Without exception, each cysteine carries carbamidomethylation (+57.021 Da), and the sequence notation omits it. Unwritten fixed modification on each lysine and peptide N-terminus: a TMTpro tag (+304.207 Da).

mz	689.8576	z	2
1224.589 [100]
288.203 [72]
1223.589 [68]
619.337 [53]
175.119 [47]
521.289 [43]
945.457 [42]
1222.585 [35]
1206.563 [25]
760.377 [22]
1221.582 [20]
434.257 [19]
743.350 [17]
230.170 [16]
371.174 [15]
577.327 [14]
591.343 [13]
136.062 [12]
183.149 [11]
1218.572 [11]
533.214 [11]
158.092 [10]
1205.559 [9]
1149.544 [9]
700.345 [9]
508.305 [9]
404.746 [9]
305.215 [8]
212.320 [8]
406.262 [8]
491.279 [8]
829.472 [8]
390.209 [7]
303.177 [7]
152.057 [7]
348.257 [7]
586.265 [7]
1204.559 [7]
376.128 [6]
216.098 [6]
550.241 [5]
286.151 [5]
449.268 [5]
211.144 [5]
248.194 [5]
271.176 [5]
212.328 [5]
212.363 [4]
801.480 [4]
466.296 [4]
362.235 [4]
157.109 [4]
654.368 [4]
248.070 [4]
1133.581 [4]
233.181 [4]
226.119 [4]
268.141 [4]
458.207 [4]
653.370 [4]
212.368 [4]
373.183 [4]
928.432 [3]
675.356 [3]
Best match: EGQPICSQR (confidence 99%)
Precursor error: +0.8 ppm
Bonds covered: 7 of 8
Precursor neutral mass: 1377.701 Da
Labelled peaks: 175.119 y1, 303.177 y2, 390.209 y3, 550.241 y4, 760.377 y6, 945.457 y8, 434.257 b1, 491.279 b2, 619.337 b3, 829.472 b5, 157.109 y1-H2O, 158.092 y1-NH3, 286.151 y2-NH3, 373.183 y3-NH3, 533.214 y4-NH3, 743.350 y6-NH3, 928.432 y8-NH3, 406.262 a1, 591.343 a3, 801.480 a5, 371.174 int. PIC, 376.128 int. CSQ, 458.207 int. PICS, 586.265 int. PICSQ, 305.215 intact tag

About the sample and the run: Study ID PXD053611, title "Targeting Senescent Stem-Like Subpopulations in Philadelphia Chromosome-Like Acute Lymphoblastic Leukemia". This sample is of Mus musculus origin. Cells were lysed, digested, desalted and labelled with TMT16, then pooled. The pool was separated by high-pH HPLC into 40 fractions concatenated to 20. Phosphopeptides were enriched with TiO2 and analysed on a Q Exactive HF. Conditions of this sample: run type: fraction series; material: leukemia cells from xenograft; health: CRLF2-rearranged Ph-like B-cell acute lymphoblastic leukemia; treatment: ruxolitinib in vivo; extract: TiO2 phosphopeptide enrichment; mixed channels: ruxolitinib 0, 3, 7, 28, 56 days in two xenograft models; fraction: 15. The sample was digested using trypsin. The instrument in this experiment was Q Exactive HF; ions were fragmented by HCD.